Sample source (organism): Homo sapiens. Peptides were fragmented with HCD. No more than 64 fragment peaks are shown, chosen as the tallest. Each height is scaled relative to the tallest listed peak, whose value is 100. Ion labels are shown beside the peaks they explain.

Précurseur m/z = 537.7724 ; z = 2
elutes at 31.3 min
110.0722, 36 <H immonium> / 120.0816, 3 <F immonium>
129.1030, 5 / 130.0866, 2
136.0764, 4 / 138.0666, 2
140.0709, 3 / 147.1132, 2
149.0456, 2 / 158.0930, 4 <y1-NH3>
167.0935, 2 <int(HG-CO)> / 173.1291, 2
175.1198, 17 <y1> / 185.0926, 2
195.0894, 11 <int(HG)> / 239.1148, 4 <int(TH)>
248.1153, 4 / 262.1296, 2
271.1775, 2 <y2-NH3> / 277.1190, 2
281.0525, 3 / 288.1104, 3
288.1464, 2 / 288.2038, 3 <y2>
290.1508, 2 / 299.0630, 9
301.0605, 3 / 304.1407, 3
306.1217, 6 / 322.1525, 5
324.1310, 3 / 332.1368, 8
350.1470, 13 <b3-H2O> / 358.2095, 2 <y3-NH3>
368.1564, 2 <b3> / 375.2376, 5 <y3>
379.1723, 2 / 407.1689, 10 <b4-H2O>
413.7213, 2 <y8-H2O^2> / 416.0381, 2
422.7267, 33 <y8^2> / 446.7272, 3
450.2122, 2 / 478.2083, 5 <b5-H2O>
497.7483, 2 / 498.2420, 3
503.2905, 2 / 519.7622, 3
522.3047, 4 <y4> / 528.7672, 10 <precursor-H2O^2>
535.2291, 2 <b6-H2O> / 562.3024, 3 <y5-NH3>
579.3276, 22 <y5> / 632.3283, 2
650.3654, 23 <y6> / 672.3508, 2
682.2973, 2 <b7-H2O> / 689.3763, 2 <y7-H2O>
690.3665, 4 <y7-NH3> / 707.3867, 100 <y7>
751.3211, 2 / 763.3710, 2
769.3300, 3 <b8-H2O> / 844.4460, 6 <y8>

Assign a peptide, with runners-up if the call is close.
ETHGAGFSIR
Chance of being right: 99%

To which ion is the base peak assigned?
The peak at m/z 707.3867 is y7: the last 7 residues (GAGFSIR), charge 1+.